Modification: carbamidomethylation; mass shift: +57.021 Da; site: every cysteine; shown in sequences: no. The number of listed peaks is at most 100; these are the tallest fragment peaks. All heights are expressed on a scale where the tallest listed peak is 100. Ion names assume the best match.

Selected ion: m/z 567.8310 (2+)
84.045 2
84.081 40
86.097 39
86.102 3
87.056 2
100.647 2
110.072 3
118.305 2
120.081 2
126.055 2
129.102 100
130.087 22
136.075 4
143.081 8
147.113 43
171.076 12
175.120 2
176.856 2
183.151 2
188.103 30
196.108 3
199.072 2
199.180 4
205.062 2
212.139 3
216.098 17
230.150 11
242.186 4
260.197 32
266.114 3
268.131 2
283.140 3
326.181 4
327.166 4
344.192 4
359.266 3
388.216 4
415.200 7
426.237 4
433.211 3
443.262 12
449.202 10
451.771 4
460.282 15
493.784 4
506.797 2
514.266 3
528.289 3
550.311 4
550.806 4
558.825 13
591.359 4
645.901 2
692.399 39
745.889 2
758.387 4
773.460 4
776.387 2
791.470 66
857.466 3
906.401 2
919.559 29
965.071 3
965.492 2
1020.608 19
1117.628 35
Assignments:
* 84.081 = imm. K-NH3
* 86.097 = imm. L/I
* 87.056 = a1+
* 129.102 = y1-H2O+
* 130.087 = y1-NH3+
* 147.113 = y1+
* 188.103 = a2+
* 199.072 = b2-NH3+
* 212.139 = internal TK-H2O
* 216.098 = b2+
* 230.150 = internal TK
* 242.186 = y2-H2O+
* 260.197 = y2+
* 326.181 = b3-H2O+
* 327.166 = b3-NH3+
* 344.192 = b3+
* 359.266 = y3+
* 426.237 = b4-NH3+
* 433.211 = internal VTMT
* 443.262 = b4+
* 451.771 = y8-NH3++
* 460.282 = y8++
* 558.825 = precursor-H2O++
* 591.359 = y5+
* 692.399 = y6+
* 758.387 = b7-H2O+
* 773.460 = y7-H2O+
* 776.387 = b7+
* 791.470 = y7+
* 857.466 = b8-H2O+
* 919.559 = y8+
* 1020.608 = y9+
Peptide: NTKVTMTVLK (confidence 99%)
Modified residues: none | Molecular formula: C49H91N13O15S | Precursor error: -0.3 ppm | Share of listed intensity explained: 79% | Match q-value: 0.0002 | Source protein: Vitellogenin (NEMVEDRAFT_v1g205229, A7S177) | Protein positions: 610-619

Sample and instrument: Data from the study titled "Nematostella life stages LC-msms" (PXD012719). This sample is of Nematostella vectensis origin. Peptides were produced with trypsin as the protease. Data acquired on Q Exactive. Multiply charged fragments may be listed at their singly charged m/z, since the data were charge-deconvoluted.